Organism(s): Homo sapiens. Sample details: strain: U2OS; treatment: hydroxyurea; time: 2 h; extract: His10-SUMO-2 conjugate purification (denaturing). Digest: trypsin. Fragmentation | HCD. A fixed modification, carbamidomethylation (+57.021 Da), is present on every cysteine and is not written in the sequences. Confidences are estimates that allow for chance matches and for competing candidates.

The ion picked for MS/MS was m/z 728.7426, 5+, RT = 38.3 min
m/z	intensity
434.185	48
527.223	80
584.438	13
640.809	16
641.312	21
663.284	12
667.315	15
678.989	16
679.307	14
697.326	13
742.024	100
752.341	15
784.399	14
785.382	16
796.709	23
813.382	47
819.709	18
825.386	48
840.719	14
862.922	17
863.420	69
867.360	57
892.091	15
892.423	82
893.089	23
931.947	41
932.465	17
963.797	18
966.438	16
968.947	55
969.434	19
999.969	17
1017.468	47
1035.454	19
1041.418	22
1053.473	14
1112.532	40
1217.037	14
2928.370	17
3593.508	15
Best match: SGSSHAPQDVSLSYPQHHVGNSSPTSTSPSRYER
Chance of being right: 90%
Modifications: none
Monoisotopic mass: 3638.6734 Da
Mass error: +0.9 ppm
Bonds covered: 12 of 33
From protein: RNA-binding protein 7 (RBM7, Q9Y580)
Position in protein: 86-119
Organism: Homo sapiens
Order not fixed by the main ion series: S1-A6, P7-Q8, S13-Y14, P15-Q16, G20-S23, T25-R34
Interpreted peaks: 742.02 y20^3; 527.22 b6; 867.36 b9; 434.19 b9^2; 825.39 y22^3; 813.38 y15^2; 1112.53 y20^2; 641.31 y11^2 isotope; 1035.45 b11-H2O; 819.71 b24^3; 999.97 y18^2; 862.92 y16^2; 966.44 b10; 640.81 y11^2; 892.09 y24^3; 752.34 b8; 1053.47 b11